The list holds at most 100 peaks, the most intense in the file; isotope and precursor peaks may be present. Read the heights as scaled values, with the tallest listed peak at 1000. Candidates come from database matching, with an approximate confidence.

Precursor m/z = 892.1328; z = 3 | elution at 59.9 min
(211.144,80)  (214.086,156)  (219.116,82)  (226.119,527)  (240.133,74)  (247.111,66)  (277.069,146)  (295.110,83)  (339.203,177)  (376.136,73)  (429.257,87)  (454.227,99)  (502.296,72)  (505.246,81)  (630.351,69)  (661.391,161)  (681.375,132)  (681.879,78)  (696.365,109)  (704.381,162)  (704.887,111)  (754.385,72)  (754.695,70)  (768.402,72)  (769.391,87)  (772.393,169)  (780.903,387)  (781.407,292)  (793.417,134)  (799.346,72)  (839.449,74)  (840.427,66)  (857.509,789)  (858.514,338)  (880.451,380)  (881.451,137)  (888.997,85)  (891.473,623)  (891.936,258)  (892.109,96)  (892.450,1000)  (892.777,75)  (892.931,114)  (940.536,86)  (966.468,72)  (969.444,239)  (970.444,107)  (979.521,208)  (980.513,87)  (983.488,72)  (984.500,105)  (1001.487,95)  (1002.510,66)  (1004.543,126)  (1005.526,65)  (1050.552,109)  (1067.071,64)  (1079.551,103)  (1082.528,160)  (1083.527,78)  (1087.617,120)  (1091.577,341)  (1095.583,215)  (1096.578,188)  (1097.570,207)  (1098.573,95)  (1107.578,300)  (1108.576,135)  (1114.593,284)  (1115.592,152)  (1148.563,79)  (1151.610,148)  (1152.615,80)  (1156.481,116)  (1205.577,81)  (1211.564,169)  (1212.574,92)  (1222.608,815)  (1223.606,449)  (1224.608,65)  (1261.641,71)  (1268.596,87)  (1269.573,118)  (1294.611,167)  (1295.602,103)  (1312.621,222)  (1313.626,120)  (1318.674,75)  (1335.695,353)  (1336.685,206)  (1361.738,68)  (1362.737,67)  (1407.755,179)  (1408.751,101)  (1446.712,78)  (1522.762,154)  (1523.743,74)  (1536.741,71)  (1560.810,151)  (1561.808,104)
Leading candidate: QKWETIASGLPQIN[Deamidated]GAVSYQNQLK (0.99)
Modified residues: deamidation on N14; Elemental formula: C119H188N32O38; Calculated mass: 2673.3762 Da; Bonds covered: 11 of 23
Matched peaks:
y(4): 502.296
y(5): 630.351
y(6): 793.417
y(7): 880.451
y(8): 979.521
y(9): 1050.552
y(10): 1107.578
y(11): 1222.608
y(12): 1335.695
y(14): 1560.810
y(14)++: 780.903
b(9): 1001.487
b(10): 1114.593
y(11)-NH3: 1205.577
y(12)-NH3: 1318.674
y(13)-NH3: 1446.712
y(14)-NH3++: 772.393
b(2)-NH3: 240.133
b(6)-H2O: 768.402
b(6)-NH3: 769.391
b(7)-H2O: 839.449
b(7)-NH3: 840.427
b(9)-H2O: 983.488
b(10)-NH3: 1097.570
internal LPQ: 339.203
internal PQIN[Deamidated]: 454.227
y(14)++ M+1: 781.407
y(7) M+1: 881.451
b(10)-NH3 M+1: 1098.573
y(10) M+1: 1108.576
b(10) M+1: 1115.592
y(11) M+1: 1223.606
y(11) M+2: 1224.608
y(14) M+1: 1561.808

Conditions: This one is from Maribacter sp. MAR_2009_72. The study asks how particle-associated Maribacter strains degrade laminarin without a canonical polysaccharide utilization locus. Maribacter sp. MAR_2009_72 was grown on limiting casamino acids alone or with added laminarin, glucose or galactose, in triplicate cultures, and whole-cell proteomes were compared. Recorded for this sample: strain: MAR_2009_72 (DSM 29384); material: cells; medium: HaHa_100V with 0.3 g/L casamino acids; treatment: galactose; dose: 2 g/L; time: harvest at OD600 0.25. For digestion, trypsin was used. Which instrument and fragmentation? Q Exactive HF and HCD.